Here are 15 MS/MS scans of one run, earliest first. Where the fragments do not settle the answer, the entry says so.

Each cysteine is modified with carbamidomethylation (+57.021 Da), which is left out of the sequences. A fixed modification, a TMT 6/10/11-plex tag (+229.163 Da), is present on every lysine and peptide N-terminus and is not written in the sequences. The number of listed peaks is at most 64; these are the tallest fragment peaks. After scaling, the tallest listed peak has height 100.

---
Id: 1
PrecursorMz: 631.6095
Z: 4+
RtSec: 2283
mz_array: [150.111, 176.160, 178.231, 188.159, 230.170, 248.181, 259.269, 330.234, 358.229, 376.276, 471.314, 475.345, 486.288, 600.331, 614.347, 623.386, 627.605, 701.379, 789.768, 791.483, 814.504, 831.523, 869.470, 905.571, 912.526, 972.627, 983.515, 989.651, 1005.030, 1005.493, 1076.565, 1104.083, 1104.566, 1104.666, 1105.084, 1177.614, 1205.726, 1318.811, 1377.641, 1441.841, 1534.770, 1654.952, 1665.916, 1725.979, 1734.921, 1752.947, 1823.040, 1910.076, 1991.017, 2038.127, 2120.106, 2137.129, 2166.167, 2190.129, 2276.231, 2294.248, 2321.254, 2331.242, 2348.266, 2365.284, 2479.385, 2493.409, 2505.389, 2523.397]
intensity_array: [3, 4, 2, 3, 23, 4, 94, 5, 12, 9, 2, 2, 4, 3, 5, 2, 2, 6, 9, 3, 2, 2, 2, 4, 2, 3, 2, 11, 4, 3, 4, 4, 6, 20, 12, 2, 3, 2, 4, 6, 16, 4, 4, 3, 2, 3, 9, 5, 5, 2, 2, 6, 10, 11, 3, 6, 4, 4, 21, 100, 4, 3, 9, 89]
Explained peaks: none
Candidate peptides: unidentified

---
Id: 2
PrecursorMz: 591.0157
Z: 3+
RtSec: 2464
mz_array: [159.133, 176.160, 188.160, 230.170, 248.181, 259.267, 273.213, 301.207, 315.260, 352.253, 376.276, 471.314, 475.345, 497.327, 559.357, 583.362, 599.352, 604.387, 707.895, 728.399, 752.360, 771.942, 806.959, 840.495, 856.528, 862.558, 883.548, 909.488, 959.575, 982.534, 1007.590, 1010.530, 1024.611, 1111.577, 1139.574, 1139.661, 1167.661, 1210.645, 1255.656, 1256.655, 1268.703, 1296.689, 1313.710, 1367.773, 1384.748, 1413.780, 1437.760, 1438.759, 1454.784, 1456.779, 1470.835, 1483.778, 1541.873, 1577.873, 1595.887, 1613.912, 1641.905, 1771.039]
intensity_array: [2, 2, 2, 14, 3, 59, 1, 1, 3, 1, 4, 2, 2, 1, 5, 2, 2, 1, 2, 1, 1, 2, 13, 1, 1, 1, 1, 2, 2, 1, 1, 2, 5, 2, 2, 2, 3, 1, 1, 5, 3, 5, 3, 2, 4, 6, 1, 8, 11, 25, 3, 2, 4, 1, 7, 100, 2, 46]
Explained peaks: 1771.04 (prec) | 230.17 (intact tag) | 1296.69 (b8) | 376.28 (y1) | 1268.70 (a8) | 1470.84 (y9) | 1167.66 (b7) | 909.49 (y6) | 1139.66 (a7) | 475.35 (y2) | 301.21 (b1) | 273.21 (a1) | 862.56 (b4) | 604.39 (y3)
Candidate peptides:
1. AGFKPGEEVK with a sodium ion in place of a proton (+21.982 Da) (unlocalised), possible

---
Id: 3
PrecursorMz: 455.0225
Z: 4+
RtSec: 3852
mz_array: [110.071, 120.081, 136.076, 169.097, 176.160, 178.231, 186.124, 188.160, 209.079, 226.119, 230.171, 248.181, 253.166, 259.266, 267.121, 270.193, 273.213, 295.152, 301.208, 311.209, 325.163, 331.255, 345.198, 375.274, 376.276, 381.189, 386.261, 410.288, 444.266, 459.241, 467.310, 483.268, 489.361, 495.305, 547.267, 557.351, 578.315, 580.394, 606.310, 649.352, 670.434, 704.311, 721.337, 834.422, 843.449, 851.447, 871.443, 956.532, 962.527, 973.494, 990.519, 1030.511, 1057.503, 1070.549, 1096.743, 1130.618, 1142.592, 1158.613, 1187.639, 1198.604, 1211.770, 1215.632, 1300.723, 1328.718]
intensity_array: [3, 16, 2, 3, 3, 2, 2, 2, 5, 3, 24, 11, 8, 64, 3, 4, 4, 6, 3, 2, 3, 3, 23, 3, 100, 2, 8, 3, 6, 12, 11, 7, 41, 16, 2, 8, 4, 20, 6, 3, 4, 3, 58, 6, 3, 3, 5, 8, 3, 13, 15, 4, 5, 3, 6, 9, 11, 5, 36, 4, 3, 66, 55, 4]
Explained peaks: 376.28 (y1) | 1215.63 (b9) | 721.34 (b4) | 1300.72 (a10) | 489.36 (y2) | 1187.64 (a9) | 230.17 (intact tag) | 345.20 (b1) | 120.08 (imm. F) | 990.52 (b6) | 973.49 (b6-NH3) | 459.24 (b2) | 1130.62 (a8) | 834.42 (b5) | 606.31 (b3) | 1096.74 (y8) | 1158.61 (b8) | 1198.60 (b9-NH3) | 578.32 (a3) | 1328.72 (b10) | 270.19 (int(LR)) | 226.12 (int(PAG)) | 1070.55 (b7-NH3) | 962.53 (a6) | 1211.77 (y9) | 704.31 (b4-NH3) | 169.10 (int(PA))
Candidate peptides:
1. N[Deamidated]NFDLRPAGIIK, probable

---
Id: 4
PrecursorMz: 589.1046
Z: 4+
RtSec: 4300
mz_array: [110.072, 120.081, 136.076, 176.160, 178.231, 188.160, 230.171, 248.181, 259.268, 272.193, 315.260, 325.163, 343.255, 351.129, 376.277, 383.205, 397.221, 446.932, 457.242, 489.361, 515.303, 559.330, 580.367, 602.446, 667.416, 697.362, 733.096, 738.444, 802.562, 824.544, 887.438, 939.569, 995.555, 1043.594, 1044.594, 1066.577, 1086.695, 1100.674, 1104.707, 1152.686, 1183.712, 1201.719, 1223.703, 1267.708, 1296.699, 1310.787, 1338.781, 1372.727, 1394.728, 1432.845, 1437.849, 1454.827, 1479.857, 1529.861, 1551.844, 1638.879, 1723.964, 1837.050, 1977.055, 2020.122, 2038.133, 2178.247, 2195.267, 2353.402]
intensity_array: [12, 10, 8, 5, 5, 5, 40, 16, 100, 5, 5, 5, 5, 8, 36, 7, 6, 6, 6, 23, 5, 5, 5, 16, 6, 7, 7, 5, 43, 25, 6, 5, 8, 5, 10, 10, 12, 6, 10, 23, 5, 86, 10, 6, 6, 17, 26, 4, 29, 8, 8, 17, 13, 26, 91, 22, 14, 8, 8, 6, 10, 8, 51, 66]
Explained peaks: none
Candidate peptides: unknown

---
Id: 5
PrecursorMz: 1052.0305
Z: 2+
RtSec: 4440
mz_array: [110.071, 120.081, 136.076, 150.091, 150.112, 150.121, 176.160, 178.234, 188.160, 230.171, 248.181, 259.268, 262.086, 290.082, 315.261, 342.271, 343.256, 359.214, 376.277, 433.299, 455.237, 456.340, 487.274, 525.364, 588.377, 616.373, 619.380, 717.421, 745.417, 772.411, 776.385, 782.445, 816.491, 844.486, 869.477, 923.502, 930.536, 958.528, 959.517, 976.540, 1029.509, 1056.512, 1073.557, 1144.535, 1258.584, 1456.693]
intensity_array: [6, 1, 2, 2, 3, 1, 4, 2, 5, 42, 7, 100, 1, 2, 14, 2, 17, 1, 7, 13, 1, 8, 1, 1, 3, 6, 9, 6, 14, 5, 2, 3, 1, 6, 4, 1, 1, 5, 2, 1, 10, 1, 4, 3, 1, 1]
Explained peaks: 230.17 (intact tag) | 343.26 (b1) | 745.42 (b4) | 315.26 (a1) | 433.30 (y2) | 1029.51 (y6) | 619.38 (y3) | 456.34 (b2) | 376.28 (y1) | 616.37 (b3) | 844.49 (b5) | 717.42 (a4) | 958.53 (b6) | 869.48 (y5) | 1073.56 (b7) | 782.45 (y4) | 1144.54 (y7) | 588.38 (a3) | 136.08 (imm. Y) | 816.49 (a5) | 930.54 (a6) | 1258.58 (y8)
Candidate peptides:
1. ILCEVNN[Deamidated]CSYWGK at M+1, probable

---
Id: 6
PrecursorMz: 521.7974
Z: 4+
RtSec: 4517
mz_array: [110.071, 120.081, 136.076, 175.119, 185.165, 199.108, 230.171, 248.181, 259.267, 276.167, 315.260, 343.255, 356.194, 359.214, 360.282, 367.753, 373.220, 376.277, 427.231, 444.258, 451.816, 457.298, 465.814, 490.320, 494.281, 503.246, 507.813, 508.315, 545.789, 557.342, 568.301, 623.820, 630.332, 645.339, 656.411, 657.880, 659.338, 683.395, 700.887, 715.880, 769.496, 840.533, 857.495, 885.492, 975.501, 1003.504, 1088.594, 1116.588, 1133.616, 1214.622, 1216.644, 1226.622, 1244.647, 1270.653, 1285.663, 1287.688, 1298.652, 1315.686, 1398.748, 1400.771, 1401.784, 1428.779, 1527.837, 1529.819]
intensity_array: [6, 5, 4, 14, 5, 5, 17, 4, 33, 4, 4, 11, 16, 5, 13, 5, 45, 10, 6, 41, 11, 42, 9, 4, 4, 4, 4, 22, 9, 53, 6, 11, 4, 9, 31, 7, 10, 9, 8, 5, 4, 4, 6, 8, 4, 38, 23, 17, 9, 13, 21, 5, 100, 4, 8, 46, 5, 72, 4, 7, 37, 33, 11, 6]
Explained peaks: none
Candidate peptides: no reliable match

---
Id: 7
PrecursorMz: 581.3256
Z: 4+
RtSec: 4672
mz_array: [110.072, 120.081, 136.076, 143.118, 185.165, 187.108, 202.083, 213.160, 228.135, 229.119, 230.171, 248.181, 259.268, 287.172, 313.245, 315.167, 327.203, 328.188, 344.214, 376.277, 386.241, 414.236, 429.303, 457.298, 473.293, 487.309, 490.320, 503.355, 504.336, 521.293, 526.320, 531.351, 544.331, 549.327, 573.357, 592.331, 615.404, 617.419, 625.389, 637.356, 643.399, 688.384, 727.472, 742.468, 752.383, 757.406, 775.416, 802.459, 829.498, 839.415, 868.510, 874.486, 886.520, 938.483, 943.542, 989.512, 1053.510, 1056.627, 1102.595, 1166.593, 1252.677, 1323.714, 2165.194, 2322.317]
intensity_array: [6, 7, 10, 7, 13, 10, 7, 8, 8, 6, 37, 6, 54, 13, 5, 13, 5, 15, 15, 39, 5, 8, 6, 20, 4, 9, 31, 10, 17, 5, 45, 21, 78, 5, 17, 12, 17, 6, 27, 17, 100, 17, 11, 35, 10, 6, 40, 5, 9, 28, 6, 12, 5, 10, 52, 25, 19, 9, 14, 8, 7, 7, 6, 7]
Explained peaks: 643.40 (b4) | 544.33 (b3) | 943.54 (b8) | 526.32 (b3-H2O) | 775.42 (y5-CH4SO) | 376.28 (y1) | 230.17 (intact tag) | 742.47 (b5) | 490.32 (y2) | 839.42 (y5) | 625.39 (b4-H2O) | 989.51 (y7-CH4SO) | 457.30 (b2) | 1053.51 (y7) | 637.36 (y3) | 615.40 (a4) | 573.36 (y3-CH4SO) | 688.38 (y4-CH4SO) | 328.19 (int(VID)) | 344.21 (b1) | 1102.60 (y8-CH4SO) | 315.17 (int(SGGI)) | 185.17 (int(IV-CO)) | 874.49 (y6-CH4SO) | 187.11 (int(SV)) | 752.38 (y4) | 938.48 (y6) | 829.50 (b6) | 1056.63 (b9) | 228.14 (int(GGI)) | 213.16 (int(IV)) | 1166.59 (y8) | 202.08 (int(SGG)) | 229.12 (int(ID)) | 429.30 (a2) | 868.51 (b7-H2O) | 886.52 (b7) | 327.20 (int(GGIV)) | 473.29 (y2-NH3)
Candidate peptides:
1. NLSVVSGGIVIDVSDM[Oxidation]NK at M+1, confident

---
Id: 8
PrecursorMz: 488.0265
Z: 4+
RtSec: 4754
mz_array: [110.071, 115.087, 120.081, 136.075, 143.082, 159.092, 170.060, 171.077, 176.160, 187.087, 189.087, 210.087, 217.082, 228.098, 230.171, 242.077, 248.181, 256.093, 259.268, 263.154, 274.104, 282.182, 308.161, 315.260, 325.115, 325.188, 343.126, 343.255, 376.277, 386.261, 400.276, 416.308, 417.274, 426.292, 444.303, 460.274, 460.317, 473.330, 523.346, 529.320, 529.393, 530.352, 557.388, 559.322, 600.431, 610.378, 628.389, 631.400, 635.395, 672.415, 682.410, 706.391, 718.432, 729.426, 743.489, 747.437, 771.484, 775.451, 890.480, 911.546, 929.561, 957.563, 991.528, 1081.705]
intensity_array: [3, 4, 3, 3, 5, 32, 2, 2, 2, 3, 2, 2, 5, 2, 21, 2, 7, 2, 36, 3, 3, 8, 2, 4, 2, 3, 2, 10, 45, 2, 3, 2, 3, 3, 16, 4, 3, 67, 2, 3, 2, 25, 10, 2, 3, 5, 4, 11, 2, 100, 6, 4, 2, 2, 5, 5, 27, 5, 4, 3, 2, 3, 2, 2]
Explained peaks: 672.42 (b4) | 473.33 (y2) | 376.28 (y1) | 159.09 (imm. W) | 771.48 (b5) | 530.35 (y3) | 230.17 (intact tag) | 444.30 (b2) | 631.40 (y4) | 557.39 (b3) | 343.26 (b1) | 775.45 (y6) | 217.08 (int(TD)) | 743.49 (a5) | 890.48 (y7) | 315.26 (a1) | 957.56 (b6) | 274.10 (int(TDG)) | 426.29 (b2-H2O) | 171.08 (int(ST-H2O)) | 529.39 (a3) | 718.43 (y5) | 189.09 (int(ST)) | 256.09 (int(TDG-H2O)) | 991.53 (y8) | 416.31 (a2)
Candidate peptides:
1. LTLDVWTDGSTGPK at M+1, confident

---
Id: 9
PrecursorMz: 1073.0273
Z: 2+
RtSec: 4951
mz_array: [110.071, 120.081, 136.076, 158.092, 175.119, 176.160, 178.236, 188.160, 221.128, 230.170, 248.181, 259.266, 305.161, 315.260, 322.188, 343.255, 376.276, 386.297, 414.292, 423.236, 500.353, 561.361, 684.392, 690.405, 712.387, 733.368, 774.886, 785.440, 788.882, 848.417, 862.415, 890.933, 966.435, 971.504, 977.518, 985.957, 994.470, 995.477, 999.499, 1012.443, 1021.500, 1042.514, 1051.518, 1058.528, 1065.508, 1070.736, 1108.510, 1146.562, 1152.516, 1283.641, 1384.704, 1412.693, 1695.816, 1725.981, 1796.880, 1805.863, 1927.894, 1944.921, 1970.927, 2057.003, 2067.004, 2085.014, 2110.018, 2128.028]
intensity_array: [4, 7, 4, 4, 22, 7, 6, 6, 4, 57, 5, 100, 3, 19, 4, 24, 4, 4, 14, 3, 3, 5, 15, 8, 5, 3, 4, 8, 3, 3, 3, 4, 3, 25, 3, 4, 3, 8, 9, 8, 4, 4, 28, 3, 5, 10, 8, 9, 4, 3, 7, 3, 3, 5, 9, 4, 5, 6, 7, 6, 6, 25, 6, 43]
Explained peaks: 230.17 (intact tag) | 971.50 (a7) | 343.26 (b1) | 175.12 (y1) | 315.26 (a1) | 684.39 (a4) | 414.29 (b2) | 1146.56 (y9) | 999.50 (b7) | 120.08 (imm. F) | 1970.93 (b15) | 1384.70 (a11) | 712.39 (b4) | 561.36 (b3) | 1805.86 (b14-H2O) | 158.09 (y1-NH3) | 322.19 (y2) | 136.08 (imm. Y) | 386.30 (a2) | 305.16 (y2-NH3) | 1412.69 (b11) | 423.24 (y3) | 733.37 (y5)
Candidate peptides:
1. IAFETGEPQSTYFTFR + a sodium ion in place of a proton (+21.982 Da) (site open), probable

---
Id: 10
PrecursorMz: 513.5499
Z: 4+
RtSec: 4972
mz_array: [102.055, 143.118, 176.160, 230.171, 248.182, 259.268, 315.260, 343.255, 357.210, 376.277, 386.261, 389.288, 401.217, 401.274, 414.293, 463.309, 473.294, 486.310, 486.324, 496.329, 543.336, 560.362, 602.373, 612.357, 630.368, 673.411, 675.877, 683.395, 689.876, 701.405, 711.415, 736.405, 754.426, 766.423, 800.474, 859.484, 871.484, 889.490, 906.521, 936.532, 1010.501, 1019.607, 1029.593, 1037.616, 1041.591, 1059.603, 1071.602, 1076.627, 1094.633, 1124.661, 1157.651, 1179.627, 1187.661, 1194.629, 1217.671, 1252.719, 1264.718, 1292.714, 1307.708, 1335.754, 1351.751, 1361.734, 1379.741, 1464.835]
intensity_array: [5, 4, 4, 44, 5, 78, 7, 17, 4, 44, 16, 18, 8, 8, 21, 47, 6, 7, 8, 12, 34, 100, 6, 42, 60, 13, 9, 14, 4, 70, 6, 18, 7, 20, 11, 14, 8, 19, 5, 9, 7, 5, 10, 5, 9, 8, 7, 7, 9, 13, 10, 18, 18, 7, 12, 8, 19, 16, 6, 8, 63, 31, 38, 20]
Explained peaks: 560.36 (y3) | 701.41 (b5) | 630.37 (b4) | 463.31 (y2) | 230.17 (intact tag) | 376.28 (y1) | 612.36 (b4-H2O) | 543.34 (b3) | 414.29 (b2) | 343.26 (b1) | 683.40 (b5-H2O) | 673.41 (a5) | 800.47 (b6) | 315.26 (a1) | 602.37 (a4) | 711.42 (y12++) | 102.06 (imm. E)
Candidate peptides:
1. IAESAVEGIGLSIPSK with a sodium ion in place of a proton (+21.982 Da) (unlocalised), probable

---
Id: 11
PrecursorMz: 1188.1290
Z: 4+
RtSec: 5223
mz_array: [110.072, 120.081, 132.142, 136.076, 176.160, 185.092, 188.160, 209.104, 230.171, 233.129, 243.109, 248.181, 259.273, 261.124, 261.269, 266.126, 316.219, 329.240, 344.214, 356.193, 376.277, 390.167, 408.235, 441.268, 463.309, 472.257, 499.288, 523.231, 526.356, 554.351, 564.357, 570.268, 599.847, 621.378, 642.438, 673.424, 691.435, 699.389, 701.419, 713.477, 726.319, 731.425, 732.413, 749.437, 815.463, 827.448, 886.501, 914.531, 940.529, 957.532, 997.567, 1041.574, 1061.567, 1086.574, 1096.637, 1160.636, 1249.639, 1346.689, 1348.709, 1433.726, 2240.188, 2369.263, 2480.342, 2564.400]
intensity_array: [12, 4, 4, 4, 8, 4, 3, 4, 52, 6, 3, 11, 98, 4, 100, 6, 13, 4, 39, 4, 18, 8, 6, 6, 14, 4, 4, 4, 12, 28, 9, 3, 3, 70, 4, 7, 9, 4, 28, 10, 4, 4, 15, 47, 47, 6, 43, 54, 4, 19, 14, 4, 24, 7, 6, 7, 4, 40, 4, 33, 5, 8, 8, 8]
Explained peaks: 621.38 (y4) | 914.53 (b6) | 230.17 (intact tag) | 815.46 (b5) | 749.44 (y5) | 886.50 (y6) | 1346.69 (y10) | 344.21 (b1) | 1433.73 (y11) | 701.42 (b4) | 554.35 (b3) | 1061.57 (b7) | 957.53 (y7) | 376.28 (y1) | 732.41 (y5-NH3) | 463.31 (y2) | 997.57 (b7-CH4SO) | 316.22 (a1) | 526.36 (a3) | 110.07 (imm. H) | 564.36 (y3) | 390.17 (int(PYE)) | 673.42 (a4) | 1160.64 (b8) | 1086.57 (y8) | 233.13 (int(PY-CO)) | 441.27 (b2) | 1096.64 (b8-CH4SO) | 266.13 (int(HQ)) | 827.45 (int(PDKEQ)) | 2240.19 (b16-CH4SO) | 209.10 (int(AH)) | 185.09 (int(SP)) | 472.26 (int(PLFN)) | 1249.64 (y9) | 699.39 (int(PDKE)) | 120.08 (imm. F) | 940.53 (int(PDKEQL)) | 356.19 (int(LQN)) | 726.32 (int(PYEAHQ)) | 731.43 (y5-H2O) | 136.08 (imm. Y) | 261.12 (int(PY)) | 243.11 (int(QN))
Candidate peptides:
1. NPLFNVM[Oxidation]VTTENPDKEQLTLQNLSISPYEAHQGTSK at M+2, probable
2. NPLFNVM[Oxidation]VTTEN[Deamidated]PDKEQLTLQNLSISPYEAHQGTSK at M+1, unlikely
3. NPLFNVM[Oxidation]VTTENPDKEQLTLQN[Deamidated]LSISPYEAHQGTSK at M+1, unlikely

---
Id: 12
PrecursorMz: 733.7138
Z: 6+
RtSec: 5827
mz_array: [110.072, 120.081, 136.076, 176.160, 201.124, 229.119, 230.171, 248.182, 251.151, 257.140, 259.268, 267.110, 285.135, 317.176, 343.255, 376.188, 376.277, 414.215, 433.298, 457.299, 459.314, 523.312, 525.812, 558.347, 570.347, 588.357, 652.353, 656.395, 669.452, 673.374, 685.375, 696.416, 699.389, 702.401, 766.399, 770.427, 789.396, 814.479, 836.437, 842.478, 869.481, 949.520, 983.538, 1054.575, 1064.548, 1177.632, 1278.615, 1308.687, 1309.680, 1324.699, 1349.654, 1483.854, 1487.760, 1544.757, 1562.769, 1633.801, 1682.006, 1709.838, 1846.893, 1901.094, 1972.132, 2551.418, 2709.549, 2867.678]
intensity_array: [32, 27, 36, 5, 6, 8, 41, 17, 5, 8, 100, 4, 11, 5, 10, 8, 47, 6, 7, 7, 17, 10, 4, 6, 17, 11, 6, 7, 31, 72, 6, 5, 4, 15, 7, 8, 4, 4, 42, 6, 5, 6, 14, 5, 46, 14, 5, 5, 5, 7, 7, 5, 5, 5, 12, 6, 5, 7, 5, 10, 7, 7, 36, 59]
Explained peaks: 673.37 (b4) | 376.28 (y1) | 1064.55 (b7) | 836.44 (b5) | 230.17 (intact tag) | 136.08 (imm. Y) | 110.07 (imm. H) | 120.08 (imm. F) | 570.35 (int(PKD)) | 459.31 (y2-CH4SO) | 702.40 (y4-CH4SO) | 1177.63 (b8) | 588.36 (y3-CH4SO) | 343.26 (b1) | 523.31 (y2) | 770.43 (int(PKDEA)) | 376.19 (int(DLF)) | 1324.70 (b9) | 766.40 (y4) | 457.30 (b2) | 414.22 (int(YIH)) | 558.35 (b3) | 949.52 (b6) | 652.35 (y3) | 1487.76 (b10) | 699.39 (int(PKDE))
Candidate peptides:
1. LNTDYIDLFYIHFPDEHTPKDEAVN[Deamidated]ALNEM[Oxidation]K, possible
2. LNTDYIDLFYIHFPDEHTPKDEAVNALNEM[Oxidation]K at M+1, possible

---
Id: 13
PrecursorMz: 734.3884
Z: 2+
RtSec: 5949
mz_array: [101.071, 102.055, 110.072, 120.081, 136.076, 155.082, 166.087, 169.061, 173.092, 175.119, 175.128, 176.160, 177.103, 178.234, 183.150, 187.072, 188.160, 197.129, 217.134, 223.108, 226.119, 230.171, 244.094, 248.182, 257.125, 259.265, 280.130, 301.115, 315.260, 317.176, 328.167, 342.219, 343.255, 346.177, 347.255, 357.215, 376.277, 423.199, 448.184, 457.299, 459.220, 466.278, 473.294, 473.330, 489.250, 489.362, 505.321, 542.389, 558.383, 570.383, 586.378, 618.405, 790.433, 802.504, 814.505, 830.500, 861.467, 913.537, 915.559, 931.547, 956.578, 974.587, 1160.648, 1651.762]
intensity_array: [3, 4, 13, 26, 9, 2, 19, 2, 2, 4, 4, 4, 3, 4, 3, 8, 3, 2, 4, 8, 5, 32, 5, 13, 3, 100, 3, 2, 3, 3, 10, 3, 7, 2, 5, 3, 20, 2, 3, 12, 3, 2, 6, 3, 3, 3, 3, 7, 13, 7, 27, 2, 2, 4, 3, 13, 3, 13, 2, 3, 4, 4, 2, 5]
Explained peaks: 230.17 (intact tag) | 120.08 (imm. F) | 166.09 (y1) | 913.54 (b6-H2O) | 830.50 (b5) | 457.30 (b2) | 223.11 (y2) | 570.38 (b3) | 343.26 (b1) | 542.39 (a3) | 244.09 (int(GEG)) | 102.06 (imm. E) | 802.50 (a5) | 315.26 (a1) | 931.55 (b6) | 280.13 (y3) | 448.18 (y5-H2O) | 301.12 (int(GEGG))
Candidate peptides:
1. LNIP[Oxidation]FTAGEGGF, likely

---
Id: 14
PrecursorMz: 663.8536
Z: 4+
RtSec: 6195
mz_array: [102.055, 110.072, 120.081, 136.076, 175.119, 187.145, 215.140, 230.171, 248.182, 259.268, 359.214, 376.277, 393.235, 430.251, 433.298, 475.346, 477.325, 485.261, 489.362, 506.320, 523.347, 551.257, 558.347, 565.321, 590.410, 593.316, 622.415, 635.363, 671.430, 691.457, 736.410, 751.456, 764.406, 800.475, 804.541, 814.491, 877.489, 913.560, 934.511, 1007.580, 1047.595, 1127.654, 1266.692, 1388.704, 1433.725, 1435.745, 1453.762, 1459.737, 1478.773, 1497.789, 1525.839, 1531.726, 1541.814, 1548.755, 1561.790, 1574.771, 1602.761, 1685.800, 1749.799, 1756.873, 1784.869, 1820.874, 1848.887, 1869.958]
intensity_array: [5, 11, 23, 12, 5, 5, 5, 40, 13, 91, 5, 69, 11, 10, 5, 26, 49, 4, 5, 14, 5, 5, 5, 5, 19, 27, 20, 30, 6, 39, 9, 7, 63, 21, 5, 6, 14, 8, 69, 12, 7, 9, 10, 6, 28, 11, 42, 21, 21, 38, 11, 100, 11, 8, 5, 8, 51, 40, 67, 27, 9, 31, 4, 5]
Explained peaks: 1531.73 (b11) | 934.51 (b6) | 376.28 (y1) | 1749.80 (b13) | 764.41 (b4) | 1602.76 (b12) | 477.33 (y2) | 230.17 (intact tag) | 1685.80 (b13-CH4SO) | 691.46 (y4) | 635.36 (b3) | 590.41 (y3) | 506.32 (b2) | 877.49 (b5) | 136.08 (imm. Y) | 393.24 (b1) | 1541.81 (y12-CH4SO) | 736.41 (a4) | 1784.87 (b14-CH4SO) | 1574.77 (a12) | 1047.60 (b7) | 804.54 (y5) | 102.06 (imm. E) | 187.15 (int(LT-CO)) | 215.14 (int(LT)) | 485.26 (int(IEEL))
Candidate peptides:
1. YIEELGLPAYDAM[Oxidation]VLTLTK + a calcium ion in place of two protons (+37.947 Da) (site open), probable

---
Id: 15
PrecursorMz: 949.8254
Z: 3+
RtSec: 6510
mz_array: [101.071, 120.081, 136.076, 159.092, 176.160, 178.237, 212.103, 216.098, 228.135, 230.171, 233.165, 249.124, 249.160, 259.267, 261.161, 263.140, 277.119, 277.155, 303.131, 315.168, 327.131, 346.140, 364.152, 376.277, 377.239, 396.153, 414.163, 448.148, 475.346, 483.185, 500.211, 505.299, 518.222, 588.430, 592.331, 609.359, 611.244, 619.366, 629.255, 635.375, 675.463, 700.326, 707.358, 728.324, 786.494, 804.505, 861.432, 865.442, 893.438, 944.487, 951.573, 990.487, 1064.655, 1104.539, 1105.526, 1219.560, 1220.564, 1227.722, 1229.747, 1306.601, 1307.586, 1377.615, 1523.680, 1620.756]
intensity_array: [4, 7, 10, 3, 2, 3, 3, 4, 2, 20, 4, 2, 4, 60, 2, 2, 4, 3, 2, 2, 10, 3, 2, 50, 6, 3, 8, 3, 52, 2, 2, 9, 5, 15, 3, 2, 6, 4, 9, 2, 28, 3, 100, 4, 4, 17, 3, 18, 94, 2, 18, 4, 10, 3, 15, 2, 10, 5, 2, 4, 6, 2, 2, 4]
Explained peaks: 707.36 (b4) | 893.44 (b5) | 475.35 (y2) | 376.28 (y1) | 675.46 (y4) | 230.17 (intact tag) | 865.44 (a5) | 951.57 (y6) | 804.51 (y5) | 1105.53 (b7) | 588.43 (y3) | 327.13 (int(PN[Deamidated]N)) | 1064.66 (y7) | 136.08 (imm. Y) | 629.26 (int(PN[Deamidated]NSSQ)) | 505.30 (b2) | 414.16 (int(PN[Deamidated]NS)) | 120.08 (imm. F) | 377.24 (b1) | 1227.72 (y8) | 786.49 (y5-H2O) | 277.12 (int(FE)) | 233.17 (int(LF-CO)) | 216.10 (int(QS)) | 1620.76 (b12) | 249.16 (int(YL-CO)) | 1306.60 (b9) | 990.49 (b6) | 101.07 (imm. Q) | 277.16 (int(YL)) | 592.33 (b3) | 159.09 (imm. W) | 346.14 (int(FES-H2O)) | 315.17 (int(SQV)) | 249.12 (int(FE-CO)) | 1219.56 (b8) | 261.16 (int(LF)) | 364.15 (int(FES)) | 263.14 (int(VY)) | 228.14 (int(QV)) | 303.13 (int(SSQ))
Candidate peptides:
1. FQSDWPN[Deamidated]NSSQVYLFESLVK, likely
2. FQSDWPNN[Deamidated]SSQVYLFESLVK, unlikely

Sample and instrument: The analysed material came from Bacillus subtilis PY79. Sample details: strain: PY79; material: mature spores; extract: high pH reversed-phase peptide fraction; fraction: 5. Cleavage enzyme: trypsin. Analysis was carried out on Orbitrap Fusion.